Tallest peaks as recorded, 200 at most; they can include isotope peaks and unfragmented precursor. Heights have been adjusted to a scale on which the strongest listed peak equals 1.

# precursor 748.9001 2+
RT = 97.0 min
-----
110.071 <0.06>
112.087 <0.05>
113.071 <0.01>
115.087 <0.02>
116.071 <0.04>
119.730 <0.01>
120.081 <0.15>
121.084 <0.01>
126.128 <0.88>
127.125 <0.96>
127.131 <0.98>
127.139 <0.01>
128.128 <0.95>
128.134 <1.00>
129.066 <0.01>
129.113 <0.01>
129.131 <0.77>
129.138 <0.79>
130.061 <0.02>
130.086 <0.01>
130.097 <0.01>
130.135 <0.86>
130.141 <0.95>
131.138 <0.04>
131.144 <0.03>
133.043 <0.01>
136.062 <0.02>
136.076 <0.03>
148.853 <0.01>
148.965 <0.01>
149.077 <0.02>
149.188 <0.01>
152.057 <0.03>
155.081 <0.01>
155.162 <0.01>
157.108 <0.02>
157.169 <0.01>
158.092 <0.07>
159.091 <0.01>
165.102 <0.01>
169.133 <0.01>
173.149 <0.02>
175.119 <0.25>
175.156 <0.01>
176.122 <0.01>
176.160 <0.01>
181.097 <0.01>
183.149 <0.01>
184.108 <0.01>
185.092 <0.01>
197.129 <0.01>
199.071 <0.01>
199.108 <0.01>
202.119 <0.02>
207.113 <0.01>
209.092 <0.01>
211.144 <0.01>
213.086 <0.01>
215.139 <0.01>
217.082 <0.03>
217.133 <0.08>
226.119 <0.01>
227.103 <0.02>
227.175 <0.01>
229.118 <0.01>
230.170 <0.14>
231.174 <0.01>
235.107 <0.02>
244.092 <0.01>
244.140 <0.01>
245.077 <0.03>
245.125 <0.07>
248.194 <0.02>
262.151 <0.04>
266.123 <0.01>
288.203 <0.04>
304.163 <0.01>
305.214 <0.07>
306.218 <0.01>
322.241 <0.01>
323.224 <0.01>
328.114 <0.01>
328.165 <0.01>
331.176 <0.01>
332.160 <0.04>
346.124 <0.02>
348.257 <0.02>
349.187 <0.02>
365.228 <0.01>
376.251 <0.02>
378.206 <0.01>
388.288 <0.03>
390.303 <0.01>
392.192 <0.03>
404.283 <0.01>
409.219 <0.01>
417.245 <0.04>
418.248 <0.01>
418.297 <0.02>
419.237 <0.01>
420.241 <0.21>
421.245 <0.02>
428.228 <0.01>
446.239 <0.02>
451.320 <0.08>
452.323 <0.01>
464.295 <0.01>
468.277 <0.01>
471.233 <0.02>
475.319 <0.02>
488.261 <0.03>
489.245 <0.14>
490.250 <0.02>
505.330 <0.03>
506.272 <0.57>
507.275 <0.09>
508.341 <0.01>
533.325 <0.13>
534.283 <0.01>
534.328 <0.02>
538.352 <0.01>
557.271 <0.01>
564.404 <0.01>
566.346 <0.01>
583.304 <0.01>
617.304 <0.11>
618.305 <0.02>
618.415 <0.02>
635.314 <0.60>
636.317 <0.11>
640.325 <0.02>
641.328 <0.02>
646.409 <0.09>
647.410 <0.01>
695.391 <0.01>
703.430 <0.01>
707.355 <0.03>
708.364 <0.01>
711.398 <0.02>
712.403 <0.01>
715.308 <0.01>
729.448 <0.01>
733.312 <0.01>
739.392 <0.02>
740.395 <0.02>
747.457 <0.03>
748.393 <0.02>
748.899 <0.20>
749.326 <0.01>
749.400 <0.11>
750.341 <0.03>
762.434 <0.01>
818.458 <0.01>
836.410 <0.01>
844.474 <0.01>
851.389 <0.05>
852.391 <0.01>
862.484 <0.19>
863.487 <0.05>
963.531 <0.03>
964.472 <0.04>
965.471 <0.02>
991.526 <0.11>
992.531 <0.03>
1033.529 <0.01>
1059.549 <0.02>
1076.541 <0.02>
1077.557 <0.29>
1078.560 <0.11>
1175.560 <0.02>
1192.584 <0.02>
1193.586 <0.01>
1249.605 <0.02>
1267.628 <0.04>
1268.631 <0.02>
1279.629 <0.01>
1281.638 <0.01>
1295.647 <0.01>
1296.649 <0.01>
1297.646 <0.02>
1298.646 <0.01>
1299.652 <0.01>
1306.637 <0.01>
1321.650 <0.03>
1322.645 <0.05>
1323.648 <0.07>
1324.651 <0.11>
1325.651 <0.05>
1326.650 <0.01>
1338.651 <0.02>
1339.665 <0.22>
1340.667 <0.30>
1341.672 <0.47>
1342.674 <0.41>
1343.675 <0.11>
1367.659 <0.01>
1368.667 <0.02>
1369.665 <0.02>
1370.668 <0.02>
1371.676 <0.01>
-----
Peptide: (tmtpro)-DLLTDEPFSR
ID confidence: 99%
Mods: a TMTpro tag on the N-terminus
Formula: C60[13C]7H106N14[15N]2O22
Explained intensity: 77%
Bond coverage: 8 of 9
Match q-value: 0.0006
From protein: RING-type E3 ubiquitin-protein ligase PPIL2 (PPIL2, Q13356)
Neutral mass: 1495.786 Da
Order not shown by the fragments: T4-D5
Assigned peaks: 175.119 y1 | 262.151 y2 | 409.219 y3 | 506.272 y4 | 635.314 y5 | 851.389 y7 | 964.472 y8 | 1077.557 y9 | 420.241 b1 | 533.325 b2 | 646.409 b3 | 862.484 b5 | 991.526 b6 | 157.108 y1-H2O | 158.092 y1-NH3 | 244.140 y2-H2O | 245.125 y2-NH3 | 392.192 y3-NH3 | 488.261 y4-H2O | 489.245 y4-NH3 | 617.304 y5-H2O | 733.312 y6-NH3 | 1059.549 y9-H2O | 729.448 b4-H2O | 844.474 b5-H2O | 505.330 a2 | 618.415 a3 | 963.531 a6 | 748.899 parent²⁺ | 197.129 int LT-H2O | 199.071 int TD-H2O | 199.108 int EP-CO | 207.113 int FS-CO | 209.092 int EP-H2O | 215.139 int LT | 217.082 int TD | 227.103 int EP | 227.175 int LL | 235.107 int FS | 245.077 int DE | 328.114 int TDE-H2O | 332.160 int PFS | 346.124 int TDE | 112.087 immonium R-NH3 | 120.081 immonium F | 129.113 immonium R | 305.214 whole tag | 126.128 tag reporter | 127.125 tag reporter | 127.131 tag reporter | 127.139 tag reporter | 128.128 tag reporter | 128.134 tag reporter | 129.131 tag reporter | 129.138 tag reporter | 130.135 tag reporter | 130.141 tag reporter | 131.138 tag reporter | 131.144 tag reporter | 121.084 immonium F isotope | 176.122 y1 isotope | 306.218 whole tag isotope | 421.245 b1 isotope | 490.250 y4-NH3 isotope | 507.275 y4 isotope | 534.328 b2 isotope | 618.305 y5-H2O isotope | 636.317 y5 isotope | 647.410 b3 isotope | 749.400 parent²⁺ isotope | 852.391 y7 isotope | 863.487 b5 isotope | 965.471 y8 isotope | 992.531 b6 isotope | 1078.560 y9 isotope

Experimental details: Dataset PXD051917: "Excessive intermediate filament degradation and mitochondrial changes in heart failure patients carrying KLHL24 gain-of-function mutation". Species of origin: Homo sapiens. Proteolysis: trypsin. Mass spectrometer: Orbitrap Exploris 480. Fragmentation method: HCD.